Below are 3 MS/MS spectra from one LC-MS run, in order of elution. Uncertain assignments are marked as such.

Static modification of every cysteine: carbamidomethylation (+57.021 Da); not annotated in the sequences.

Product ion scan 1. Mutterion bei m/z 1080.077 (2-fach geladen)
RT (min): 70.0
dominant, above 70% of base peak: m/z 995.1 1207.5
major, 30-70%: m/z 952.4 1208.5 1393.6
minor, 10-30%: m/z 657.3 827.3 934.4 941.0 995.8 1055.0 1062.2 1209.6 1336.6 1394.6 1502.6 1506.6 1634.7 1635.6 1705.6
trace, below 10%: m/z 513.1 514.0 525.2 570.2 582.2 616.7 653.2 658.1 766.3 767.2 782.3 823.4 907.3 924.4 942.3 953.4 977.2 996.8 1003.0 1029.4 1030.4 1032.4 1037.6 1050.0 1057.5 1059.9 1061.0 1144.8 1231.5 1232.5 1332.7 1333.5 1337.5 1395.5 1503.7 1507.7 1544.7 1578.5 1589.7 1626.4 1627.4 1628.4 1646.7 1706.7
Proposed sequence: GLP[Oxidation]GIAGALGEP[Oxidation]GPLGISGPP[Oxidation]GAR 0.70
Annotation: {"y13": 1207.5, "y22++": 995.1, "b11": 952.4, "y13 isotope": 1208.5, "y15": 1393.6, "y15 isotope": 1394.6, "b17": 1502.6, "y7": 657.3, "y18": 1634.7, "y18 isotope": 1635.6, "y9": 827.3, "y16": 1506.6, "y14": 1336.6, "b11-H2O": 934.4, "y19": 1705.6, "b11 isotope": 953.4, "b8": 653.2, "y16 isotope": 1507.7, "y19 isotope": 1706.7, "b10": 823.4, "b9": 766.3, "b15": 1332.7, "b17 isotope": 1503.7, "a11": 924.4, "b19": 1646.7, "b18": 1589.7, "y14 isotope": 1337.5, "y6": 570.2, "b6": 525.2, "y5": 513.1, "b7": 582.2, "b9 isotope": 767.2, "b15 isotope": 1333.5}

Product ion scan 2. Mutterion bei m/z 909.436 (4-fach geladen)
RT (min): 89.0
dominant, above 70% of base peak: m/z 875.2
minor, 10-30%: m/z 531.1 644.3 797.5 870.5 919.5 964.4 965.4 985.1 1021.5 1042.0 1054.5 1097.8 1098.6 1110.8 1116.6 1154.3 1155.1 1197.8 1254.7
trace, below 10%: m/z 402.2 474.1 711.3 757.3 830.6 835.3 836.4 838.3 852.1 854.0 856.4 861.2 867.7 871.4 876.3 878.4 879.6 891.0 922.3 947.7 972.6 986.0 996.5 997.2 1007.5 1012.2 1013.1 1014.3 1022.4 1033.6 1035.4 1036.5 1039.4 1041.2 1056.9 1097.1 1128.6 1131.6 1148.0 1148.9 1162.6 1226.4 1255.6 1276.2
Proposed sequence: KIEFEQFLPMMQAISNN[Deamidated]KDQGGYEDFVEGLR 0.40; or KIEFEQFLPMMQAISN[Deamidated]NKDQGGYEDFVEGLR 0.35; or KIEFEQFLPMMQAISNNKDQ[Deamidated]GGYEDFVEGLR 0.15
Localization is not certain.
Annotation for the leading candidate: {"b30+++": 1154.3, "y8": 964.4, "b13++": 797.5, "b27+++": 1054.5, "b22++": 1254.7, "y18++ or b26+++": 1021.5, "b29+++": 1116.6, "y8 isotope": 965.4, "b20++": 1197.8, "b23+++": 891.0, "y7": 835.3, "b8": 1035.4, "b14++": 854.0, "y19++": 1056.9, "b6-H2O": 757.3, "b8 isotope": 1036.5, "b7": 922.3, "y4": 474.1}

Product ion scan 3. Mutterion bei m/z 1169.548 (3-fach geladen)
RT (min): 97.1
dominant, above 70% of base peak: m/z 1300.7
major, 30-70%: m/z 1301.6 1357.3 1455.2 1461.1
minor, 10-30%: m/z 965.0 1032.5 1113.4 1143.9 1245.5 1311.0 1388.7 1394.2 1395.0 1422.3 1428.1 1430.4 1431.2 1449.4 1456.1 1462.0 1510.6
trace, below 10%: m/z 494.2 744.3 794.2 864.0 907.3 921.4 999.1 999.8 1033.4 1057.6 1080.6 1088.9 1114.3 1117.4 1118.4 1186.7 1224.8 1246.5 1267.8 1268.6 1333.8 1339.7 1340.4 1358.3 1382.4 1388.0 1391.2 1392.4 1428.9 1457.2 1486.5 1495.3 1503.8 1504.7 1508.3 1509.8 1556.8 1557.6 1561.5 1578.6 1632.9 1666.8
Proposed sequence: IEFEQFLPMMQAISN[Deamidated]NKDQGGYEDFVEGLR 0.45; or IEFEQFLPMMQAISNNKDQ[Deamidated]GGYEDFVEGLR 0.20; or IEFEQFLPMMQAISNN[Deamidated]KDQGGYEDFVEGLR 0.20
Localization is not certain.
Annotation for the leading candidate: {"y23++": 1300.7, "y24++": 1357.3, "b24++": 1394.2, "y17++": 965.0, "y28++": 1632.9, "b7": 907.3, "y15++": 864.0, "y16++": 921.4, "y21++": 1186.7, "b29++": 1666.8, "b26-H2O++": 1508.3, "b6": 794.2}

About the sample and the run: Proteins were proteolysed with trypsin. These are CID spectra. Low-resolution MS/MS; allow 0.5 m/z on fragment masses.